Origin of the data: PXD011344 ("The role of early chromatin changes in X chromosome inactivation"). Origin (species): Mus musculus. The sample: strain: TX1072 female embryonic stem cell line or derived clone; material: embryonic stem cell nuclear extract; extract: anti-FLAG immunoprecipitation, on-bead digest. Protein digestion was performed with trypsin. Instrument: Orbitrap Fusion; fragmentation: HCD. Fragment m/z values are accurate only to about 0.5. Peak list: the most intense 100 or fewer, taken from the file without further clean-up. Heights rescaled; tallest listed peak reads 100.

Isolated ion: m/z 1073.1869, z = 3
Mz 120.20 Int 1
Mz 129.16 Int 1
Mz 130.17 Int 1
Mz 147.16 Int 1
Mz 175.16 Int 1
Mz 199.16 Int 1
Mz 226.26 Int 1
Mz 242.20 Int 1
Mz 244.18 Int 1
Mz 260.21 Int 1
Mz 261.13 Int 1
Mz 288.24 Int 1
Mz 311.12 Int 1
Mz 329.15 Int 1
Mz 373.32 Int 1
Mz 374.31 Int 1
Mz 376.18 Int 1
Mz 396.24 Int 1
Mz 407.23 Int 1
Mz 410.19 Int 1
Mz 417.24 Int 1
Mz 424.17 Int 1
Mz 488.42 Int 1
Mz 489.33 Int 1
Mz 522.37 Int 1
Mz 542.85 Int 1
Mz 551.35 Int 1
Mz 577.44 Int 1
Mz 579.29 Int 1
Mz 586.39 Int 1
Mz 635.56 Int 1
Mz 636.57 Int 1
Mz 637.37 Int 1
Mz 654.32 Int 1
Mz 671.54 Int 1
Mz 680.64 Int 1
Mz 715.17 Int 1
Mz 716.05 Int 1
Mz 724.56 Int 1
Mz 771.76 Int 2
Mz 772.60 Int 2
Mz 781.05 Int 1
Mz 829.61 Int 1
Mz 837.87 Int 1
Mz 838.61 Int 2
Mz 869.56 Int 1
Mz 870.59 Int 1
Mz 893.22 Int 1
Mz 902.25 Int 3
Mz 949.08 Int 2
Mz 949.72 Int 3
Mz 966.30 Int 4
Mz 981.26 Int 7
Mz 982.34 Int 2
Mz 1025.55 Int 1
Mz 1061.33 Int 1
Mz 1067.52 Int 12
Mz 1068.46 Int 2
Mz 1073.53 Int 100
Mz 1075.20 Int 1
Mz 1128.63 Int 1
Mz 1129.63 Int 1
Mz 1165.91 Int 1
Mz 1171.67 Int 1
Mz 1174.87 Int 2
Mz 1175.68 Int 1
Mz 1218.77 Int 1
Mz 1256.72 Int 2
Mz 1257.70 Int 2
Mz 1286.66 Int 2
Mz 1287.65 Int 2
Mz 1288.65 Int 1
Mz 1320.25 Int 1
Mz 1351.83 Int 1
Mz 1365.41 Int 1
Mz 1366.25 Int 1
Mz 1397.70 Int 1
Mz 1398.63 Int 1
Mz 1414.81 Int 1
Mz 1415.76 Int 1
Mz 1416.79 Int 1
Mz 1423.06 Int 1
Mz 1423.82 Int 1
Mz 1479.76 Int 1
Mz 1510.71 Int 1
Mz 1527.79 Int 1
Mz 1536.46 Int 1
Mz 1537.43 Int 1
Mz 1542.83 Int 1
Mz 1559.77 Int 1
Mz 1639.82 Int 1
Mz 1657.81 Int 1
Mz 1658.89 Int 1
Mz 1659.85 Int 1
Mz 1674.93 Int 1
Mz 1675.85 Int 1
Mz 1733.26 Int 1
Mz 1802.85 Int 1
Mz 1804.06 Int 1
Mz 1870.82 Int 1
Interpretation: SGPSLHREYGSTSSIDKQGTSGDSFFDLLK as its M+1 isotope [unlikely, 30%]; or SGPSLHREYGSTSSIDKQ(deam)GTSGDSFFDLLK [unlikely, 30%]
Measured neutral mass: 3216.539 Da (M+1 peak)
Assigned peaks, assuming the first: 129.16 is y_1-18, 147.16 is y_1, 260.21 is y_2, 373.32 is y_3, 374.31 is y_3 isotope, 488.42 is y_4, 489.33 is y_4 isotope, 542.85 is b_10^2+, 579.29 is b_6, 635.56 is y_5, 680.64 is b_13^2+, 837.87 is b_16^2+, 869.56 is y_7, 902.25 is b_17^2+, 949.08 is b_27^3+, 966.30 is b_18^2+, 1128.63 is y_10, 1129.63 is y_10 isotope, 1171.67 is b_11, 1174.87 is b_23^2+, 1286.66 is y_12, 1287.65 is y_12 isotope, 1365.41 is b_26^2+, 1397.70 is y_13-17, 1398.63 is y_13-17 isotope, 1414.81 is y_13, 1415.76 is y_13 isotope, 1423.06 is b_27^2+, 1559.77 is b_15, 1802.85 is b_17